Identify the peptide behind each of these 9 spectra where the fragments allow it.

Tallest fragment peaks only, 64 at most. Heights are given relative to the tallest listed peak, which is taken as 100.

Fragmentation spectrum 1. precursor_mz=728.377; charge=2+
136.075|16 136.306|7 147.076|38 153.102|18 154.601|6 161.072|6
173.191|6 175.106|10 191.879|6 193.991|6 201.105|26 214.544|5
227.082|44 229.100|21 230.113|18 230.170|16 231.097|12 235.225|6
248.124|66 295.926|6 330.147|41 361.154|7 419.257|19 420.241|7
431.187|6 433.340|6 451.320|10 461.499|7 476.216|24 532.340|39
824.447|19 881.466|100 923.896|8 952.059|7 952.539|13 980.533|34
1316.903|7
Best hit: (tmtpro)-NLYEGVPMTQ (confident, 99%)
Mods: a TMTpro tag on the N-terminus | Backbone bonds with an ion: 7 of 9 | Observed mass: 1454.739 Da
Labelled peaks:
| m/z | ion |
|---|---|
| 147.08 | y1 |
| 248.12 | y2 |
| 476.22 | y4 |
| 419.26 | b1 |
| 532.34 | b2 |
| 824.45 | b4 |
| 881.47 | b5 |
| 980.53 | b6 |
| 230.11 | y2-H2O |
| 231.10 | y2-NH3 |
| 361.15 | y3-H2O |
| 952.54 | a6 |
| 201.11 | int PM-CO |
| 229.10 | int PM |
| 330.15 | int PMT |
| 136.08 | immonium Y |

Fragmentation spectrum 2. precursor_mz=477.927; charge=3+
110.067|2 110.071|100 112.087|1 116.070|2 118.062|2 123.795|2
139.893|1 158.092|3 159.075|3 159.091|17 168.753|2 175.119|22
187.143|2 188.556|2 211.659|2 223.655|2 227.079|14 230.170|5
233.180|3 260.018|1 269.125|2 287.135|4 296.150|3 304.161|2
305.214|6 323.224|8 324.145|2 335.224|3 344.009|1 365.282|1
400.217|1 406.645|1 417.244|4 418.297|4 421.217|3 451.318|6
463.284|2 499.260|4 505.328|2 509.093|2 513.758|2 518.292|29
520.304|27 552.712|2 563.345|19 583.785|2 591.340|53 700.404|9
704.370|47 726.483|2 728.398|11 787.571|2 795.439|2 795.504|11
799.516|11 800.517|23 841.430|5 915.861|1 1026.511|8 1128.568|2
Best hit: (tmtpro)-TGGAHWTLER (confident, 99%)
Mods: a TMTpro tag on the N-terminus | Backbone bonds with an ion: 9 of 9 | Observed mass: 1430.759 Da
Labelled peaks:
| m/z | ion |
|---|---|
| 175.12 | y1 |
| 304.16 | y2 |
| 417.24 | y3 |
| 518.29 | y4 |
| 704.37 | y5 |
| 841.43 | y6 |
| 421.22 | y6^2+ |
| 1026.51 | y9 |
| 513.76 | y9^2+ |
| 463.28 | b2 |
| 520.30 | b3 |
| 591.34 | b4 |
| 728.40 | b5 |
| 158.09 | y1-NH3 |
| 287.14 | y2-NH3 |
| 400.22 | y3-NH3 |
| 499.26 | b7-H2O^2+ |
| 563.35 | a4 |
| 700.40 | a5 |
| 296.15 | int HW-CO |
| 324.15 | int HW |
| 110.07 | immonium H |
| 112.09 | immonium R-NH3 |
| 159.09 | immonium W |
| 305.21 | intact tag |

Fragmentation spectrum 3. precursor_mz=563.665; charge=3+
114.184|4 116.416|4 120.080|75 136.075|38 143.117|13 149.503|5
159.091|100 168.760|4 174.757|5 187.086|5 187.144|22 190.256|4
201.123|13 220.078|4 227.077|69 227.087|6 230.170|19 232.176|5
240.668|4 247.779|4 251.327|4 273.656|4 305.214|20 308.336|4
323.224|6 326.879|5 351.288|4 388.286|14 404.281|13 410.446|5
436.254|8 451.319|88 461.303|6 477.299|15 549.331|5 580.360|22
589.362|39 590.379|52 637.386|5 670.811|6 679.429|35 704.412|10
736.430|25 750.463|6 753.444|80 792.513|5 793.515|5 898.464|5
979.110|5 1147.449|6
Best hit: (tmtpro)-VGQFC(cam)IDLK(tmtpro) with an M+1 precursor (probable, 95%)
Mods: a TMTpro tag on the N-terminus, carbamidomethylation on C5 and a TMTpro tag on K9 | Backbone bonds with an ion: 7 of 8 | Observed mass: 1687.973 Da (M+1 peak)
Labelled peaks:
| m/z | ion |
|---|---|
| 451.32 | y1 |
| 679.43 | y3 |
| 792.51 | y4 |
| 404.28 | b1 |
| 461.30 | b2 |
| 589.36 | b3 |
| 736.43 | b4 |
| 120.08 | immonium F |
| 305.21 | intact tag |
| 793.52 | y4 isotope |

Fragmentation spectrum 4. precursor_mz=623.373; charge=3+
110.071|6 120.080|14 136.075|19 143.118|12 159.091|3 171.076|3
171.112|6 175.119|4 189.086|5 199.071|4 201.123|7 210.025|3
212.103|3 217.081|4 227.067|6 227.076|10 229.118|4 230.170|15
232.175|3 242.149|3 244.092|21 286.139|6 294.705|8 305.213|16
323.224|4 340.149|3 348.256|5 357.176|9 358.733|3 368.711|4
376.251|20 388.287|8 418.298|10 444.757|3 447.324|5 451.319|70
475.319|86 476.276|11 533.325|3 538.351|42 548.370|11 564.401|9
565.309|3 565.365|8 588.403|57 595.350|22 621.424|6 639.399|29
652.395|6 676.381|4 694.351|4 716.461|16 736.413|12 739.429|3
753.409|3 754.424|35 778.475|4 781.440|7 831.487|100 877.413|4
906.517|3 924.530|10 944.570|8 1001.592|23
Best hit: (tmtpro)-AVIQDLGLDTSK(tmtpro) (confident, 99%)
Mods: a TMTpro tag on the N-terminus and a TMTpro tag on K12 | Backbone bonds with an ion: 11 of 11 | Observed mass: 1867.097 Da
Labelled peaks:
| m/z | ion |
|---|---|
| 451.32 | y1 |
| 538.35 | y2 |
| 639.40 | y3 |
| 754.42 | y4 |
| 924.53 | y6 |
| 376.25 | b1 |
| 475.32 | b2 |
| 588.40 | b3 |
| 716.46 | b4 |
| 831.49 | b5 |
| 944.57 | b6 |
| 1001.59 | b7 |
| 736.41 | y4-H2O |
| 368.71 | y4-H2O^2+ |
| 906.52 | y6-H2O |
| 348.26 | a1 |
| 447.32 | a2 |
| 143.12 | int LG-CO |
| 171.08 | int TS-H2O |
| 171.11 | int LG |
| 189.09 | int TS |
| 199.07 | int DT-H2O |
| 201.12 | int DL-CO |
| 217.08 | int DT |
| 229.12 | int DL |
| 242.15 | int IQ |
| 244.09 | int QD |
| 286.14 | int DLG |
| 357.18 | int IQD |
| 305.21 | intact tag |

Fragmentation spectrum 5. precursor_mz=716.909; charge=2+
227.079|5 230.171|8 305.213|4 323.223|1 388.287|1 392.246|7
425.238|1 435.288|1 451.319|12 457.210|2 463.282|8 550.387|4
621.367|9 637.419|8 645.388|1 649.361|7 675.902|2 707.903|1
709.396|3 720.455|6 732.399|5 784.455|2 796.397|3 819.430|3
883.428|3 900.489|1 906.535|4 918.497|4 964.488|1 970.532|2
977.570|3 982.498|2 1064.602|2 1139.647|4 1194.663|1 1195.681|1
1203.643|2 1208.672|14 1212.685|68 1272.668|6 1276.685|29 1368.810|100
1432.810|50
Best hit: (tmtpro)-SAWM(ox)SVK(tmtpro) (confident, 99%)
Mods: a TMTpro tag on the N-terminus, oxidation on M4 and a TMTpro tag on K7 | Backbone bonds with an ion: 6 of 6 | Observed mass: 1431.803 Da
Labelled peaks:
| m/z | ion |
|---|---|
| 451.32 | y1 |
| 550.39 | y2 |
| 637.42 | y3 |
| 784.46 | y4 |
| 970.53 | y5 |
| 392.25 | b1 |
| 463.28 | b2 |
| 649.36 | b3 |
| 796.40 | b4 |
| 883.43 | b5 |
| 982.50 | b6 |
| 720.46 | y4-CH4SO |
| 906.54 | y5-CH4SO |
| 977.57 | y6-CH4SO |
| 732.40 | b4-CH4SO |
| 819.43 | b5-CH4SO |
| 918.50 | b6-CH4SO |
| 964.49 | b6-H2O |
| 435.29 | a2 |
| 621.37 | a3 |
| 707.90 | parent-H2O^2+ |
| 1432.81 | parent |
| 305.21 | intact tag |

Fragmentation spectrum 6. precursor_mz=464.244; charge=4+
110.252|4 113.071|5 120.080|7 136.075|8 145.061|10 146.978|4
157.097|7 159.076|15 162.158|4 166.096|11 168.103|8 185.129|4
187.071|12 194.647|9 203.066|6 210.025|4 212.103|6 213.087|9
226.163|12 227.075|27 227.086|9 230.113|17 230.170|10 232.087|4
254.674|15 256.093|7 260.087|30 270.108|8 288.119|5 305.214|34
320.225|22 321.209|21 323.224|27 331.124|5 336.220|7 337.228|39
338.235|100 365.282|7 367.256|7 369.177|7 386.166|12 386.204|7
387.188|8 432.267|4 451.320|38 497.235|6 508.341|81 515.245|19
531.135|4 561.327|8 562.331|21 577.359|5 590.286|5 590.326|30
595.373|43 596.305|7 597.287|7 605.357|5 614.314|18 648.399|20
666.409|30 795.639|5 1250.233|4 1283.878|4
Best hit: (tmtpro)-M(ox)GC(cam)FNVTGASGK(tmtpro) with an M+1 precursor (possible, 55%)
Observed mass: 1852.947 Da (M+1 peak)
Labelled peaks:
| m/z | ion |
|---|---|
| 451.32 | y1 |
| 226.16 | y1^2+ |
| 508.34 | y2 |
| 254.67 | y2^2+ |
| 595.37 | y3 |
| 666.41 | y4 |
| 577.36 | y3-H2O |
| 648.40 | y4-H2O |
| 212.10 | int TGA-H2O |
| 230.11 | int TGA |
| 120.08 | immonium F |
| 305.21 | intact tag |

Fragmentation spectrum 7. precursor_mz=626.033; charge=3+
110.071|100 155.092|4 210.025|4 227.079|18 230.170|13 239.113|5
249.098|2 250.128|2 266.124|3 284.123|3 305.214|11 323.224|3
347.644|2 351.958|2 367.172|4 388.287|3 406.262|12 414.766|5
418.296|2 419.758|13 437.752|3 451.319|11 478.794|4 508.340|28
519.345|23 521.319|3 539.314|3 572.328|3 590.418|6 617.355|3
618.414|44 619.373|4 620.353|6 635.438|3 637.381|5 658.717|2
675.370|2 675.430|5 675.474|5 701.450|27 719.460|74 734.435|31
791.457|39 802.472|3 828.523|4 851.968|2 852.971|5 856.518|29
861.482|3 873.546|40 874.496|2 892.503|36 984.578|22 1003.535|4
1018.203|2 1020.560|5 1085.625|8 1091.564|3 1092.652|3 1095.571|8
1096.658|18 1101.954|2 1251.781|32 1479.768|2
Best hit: (tmtpro)-TLVTHQTGPEGK(tmtpro) (confident, 99%)
Mods: a TMTpro tag on the N-terminus and a TMTpro tag on K12 | Backbone bonds with an ion: 11 of 11 | Observed mass: 1875.077 Da
Labelled peaks:
| m/z | ion |
|---|---|
| 451.32 | y1 |
| 508.34 | y2 |
| 637.38 | y3 |
| 734.44 | y4 |
| 791.46 | y5 |
| 892.50 | y6 |
| 1020.56 | y7 |
| 406.26 | b1 |
| 519.35 | b2 |
| 618.41 | b3 |
| 719.46 | b4 |
| 856.52 | b5 |
| 984.58 | b6 |
| 1085.63 | b7 |
| 620.35 | b9^2+ |
| 619.37 | y3-H2O |
| 874.50 | y6-H2O |
| 437.75 | y6-H2O^2+ |
| 1003.54 | y7-NH3 |
| 701.45 | b4-H2O |
| 419.76 | b5-H2O^2+ |
| 590.42 | a3 |
| 828.52 | a5 |
| 239.11 | int TH |
| 266.12 | int HQ |
| 284.12 | int GPE |
| 367.17 | int THQ |
| 110.07 | immonium H |
| 305.21 | intact tag |

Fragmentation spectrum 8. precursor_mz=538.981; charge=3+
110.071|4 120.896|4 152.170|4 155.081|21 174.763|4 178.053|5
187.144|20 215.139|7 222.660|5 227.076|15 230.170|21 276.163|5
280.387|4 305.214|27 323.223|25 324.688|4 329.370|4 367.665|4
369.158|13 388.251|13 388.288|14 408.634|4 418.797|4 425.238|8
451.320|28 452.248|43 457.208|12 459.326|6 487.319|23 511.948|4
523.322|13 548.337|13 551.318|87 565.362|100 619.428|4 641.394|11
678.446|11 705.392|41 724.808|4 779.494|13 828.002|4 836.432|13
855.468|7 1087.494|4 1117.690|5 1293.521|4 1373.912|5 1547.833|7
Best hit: (tmtpro)-M(ox)VPGMTINK(tmtpro) (confident, 99%)
Mods: a TMTpro tag on the N-terminus, oxidation on M1 and a TMTpro tag on K9 | Backbone bonds with an ion: 7 of 8 | Observed mass: 1613.921 Da
Labelled peaks:
| m/z | ion |
|---|---|
| 451.32 | y1 |
| 565.36 | y2 |
| 678.45 | y3 |
| 779.49 | y4 |
| 452.25 | b1 |
| 551.32 | b2 |
| 705.39 | b4 |
| 836.43 | b5 |
| 548.34 | y2-NH3 |
| 487.32 | b2-CH4SO |
| 641.39 | b4-CH4SO |
| 523.32 | a2 |
| 155.08 | int PG |
| 187.14 | int TI-CO |
| 215.14 | int TI |
| 305.21 | intact tag |

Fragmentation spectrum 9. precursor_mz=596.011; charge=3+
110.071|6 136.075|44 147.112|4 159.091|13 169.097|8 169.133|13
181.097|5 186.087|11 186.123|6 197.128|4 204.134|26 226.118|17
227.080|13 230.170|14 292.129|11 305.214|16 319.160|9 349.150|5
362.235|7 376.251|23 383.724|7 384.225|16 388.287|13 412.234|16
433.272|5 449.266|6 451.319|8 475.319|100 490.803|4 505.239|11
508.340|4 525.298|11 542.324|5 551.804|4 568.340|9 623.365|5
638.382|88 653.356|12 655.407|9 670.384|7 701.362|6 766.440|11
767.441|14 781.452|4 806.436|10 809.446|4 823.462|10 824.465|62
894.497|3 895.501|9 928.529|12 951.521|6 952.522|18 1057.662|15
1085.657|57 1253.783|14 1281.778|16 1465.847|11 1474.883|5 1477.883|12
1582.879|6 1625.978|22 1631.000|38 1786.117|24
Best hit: GYQK(tmtpro)PVWDGK(tmtpro) (likely, 80%)
Observed mass: 1785.011 Da
Labelled peaks:
| m/z | ion |
|---|---|
| 451.32 | y1 |
| 508.34 | y2 |
| 623.37 | y3 |
| 809.45 | y4 |
| 349.15 | b3 |
| 781.45 | b4 |
| 136.08 | immonium Y |
| 159.09 | immonium W |
| 305.21 | intact tag |

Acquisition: Protein digestion was performed with trypsin. Run on Orbitrap Exploris 480. Where isotope peaks gave a fragment's charge, it was converted to its singly charged m/z.